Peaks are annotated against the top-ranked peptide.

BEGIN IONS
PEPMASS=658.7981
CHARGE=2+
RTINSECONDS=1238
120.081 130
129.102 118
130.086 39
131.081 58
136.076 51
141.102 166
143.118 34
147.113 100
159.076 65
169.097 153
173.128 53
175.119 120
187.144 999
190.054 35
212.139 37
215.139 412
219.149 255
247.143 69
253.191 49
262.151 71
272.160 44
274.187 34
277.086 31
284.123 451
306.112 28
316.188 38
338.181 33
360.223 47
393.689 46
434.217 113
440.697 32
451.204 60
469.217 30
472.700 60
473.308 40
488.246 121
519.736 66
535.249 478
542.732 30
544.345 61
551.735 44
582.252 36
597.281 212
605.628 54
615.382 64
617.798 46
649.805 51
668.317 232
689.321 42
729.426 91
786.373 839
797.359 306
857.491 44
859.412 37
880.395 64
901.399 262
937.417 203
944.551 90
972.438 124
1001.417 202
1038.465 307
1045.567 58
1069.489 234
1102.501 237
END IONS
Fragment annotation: 175.119 y1 +R, 274.187 y2 +V, 434.217 y3 +C[Carbamidomethyl], 597.281 y4 +Y, 668.317 y5 +A, 797.359 y6 +E, 472.700 y7^2 +M[Oxidation], 1001.417 y8 +G, 551.735 y9^2 +T, 215.139 b2 +TL, 316.188 b3 +T, 880.395 y7-CH4SO, 937.417 y8-CH4SO, 1038.465 y9-CH4SO, 519.736 y9-CH4SO^2, 542.732 y9-H2O^2, 187.144 a2, 306.112 int. TGM[Oxidation], 136.076 imm Y
What it could be:
1) TLTGM[Oxidation]EAYC[Carbamidomethyl]VR (0.90)
Formula: C54H89N15O19S2
Calculated monoisotopic mass: 1315.5901 Da
Error: -6.4 ppm
Taxon: Stylophora pistillata
Measured neutral mass: 1315.582 Da
Looks chimeric with: TLGTSQNAALNVK (2+, m/z 658.86): 147.113 y1, 272.160 b3, 360.223 y3, 473.308 y4, 544.345 y5, 615.382 y6, 729.426 y7, 1045.567 y10

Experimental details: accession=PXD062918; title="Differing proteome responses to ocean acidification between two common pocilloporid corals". Derived from Stylophora pistillata. Protease used: trypsin. Acquired with HCD fragmentation.